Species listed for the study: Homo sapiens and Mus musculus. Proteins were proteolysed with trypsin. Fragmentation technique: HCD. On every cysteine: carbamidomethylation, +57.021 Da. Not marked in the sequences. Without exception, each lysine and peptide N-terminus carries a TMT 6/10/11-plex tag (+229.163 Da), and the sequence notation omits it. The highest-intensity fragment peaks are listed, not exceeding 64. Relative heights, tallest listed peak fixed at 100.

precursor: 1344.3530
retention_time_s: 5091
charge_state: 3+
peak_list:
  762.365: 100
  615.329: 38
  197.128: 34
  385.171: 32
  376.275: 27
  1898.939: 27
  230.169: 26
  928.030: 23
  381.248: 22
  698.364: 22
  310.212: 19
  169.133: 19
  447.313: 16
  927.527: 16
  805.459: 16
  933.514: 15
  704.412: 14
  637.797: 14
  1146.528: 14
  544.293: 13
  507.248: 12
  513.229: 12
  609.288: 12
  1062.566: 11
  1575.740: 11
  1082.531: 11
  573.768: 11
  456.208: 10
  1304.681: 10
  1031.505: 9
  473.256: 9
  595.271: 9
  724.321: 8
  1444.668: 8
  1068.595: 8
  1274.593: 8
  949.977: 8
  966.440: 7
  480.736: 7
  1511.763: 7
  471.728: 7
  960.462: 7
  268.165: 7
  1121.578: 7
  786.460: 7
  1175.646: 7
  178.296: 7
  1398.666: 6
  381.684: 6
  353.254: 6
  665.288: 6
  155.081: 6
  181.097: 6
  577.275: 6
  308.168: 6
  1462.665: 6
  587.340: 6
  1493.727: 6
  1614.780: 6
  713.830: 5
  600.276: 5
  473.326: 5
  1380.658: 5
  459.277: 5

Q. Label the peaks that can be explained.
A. 155.08 is internal PG | 169.13 is internal PV-CO | 197.13 is internal PV | 230.17 is cleaved tag | 268.17 is internal IPG | 310.21 is internal LPV | 376.28 is y1 | 381.25 is internal PVIA | 385.17 is internal PTAD | 447.31 is y2 | 456.21 is internal PTADA | 473.26 is b2 | 513.23 is internal PTADAG | 544.29 is b3 | 615.33 is b4 | 698.36 is b5-CH4SO | 704.41 is y5 | 762.37 is b5 | 805.46 is y6 | 933.51 is y7 | 960.46 is b7 | 1031.51 is b8 | 1062.57 is y8 | 1082.53 is b9-CH4SO | 1121.58 is y19-H2O^2 | 1146.53 is b9 | 1175.65 is y9 | 1274.59 is b11 | 1304.68 is y10 | 1398.67 is b13-CH4SO | 1444.67 is b13-H2O | 1462.67 is b13 | 1575.74 is b14

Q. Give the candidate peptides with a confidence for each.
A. NEAAM[Oxidation]PTADAGSTLPVIAIPGIM[Oxidation]EDELEQTGAEAK
How sure: 0.90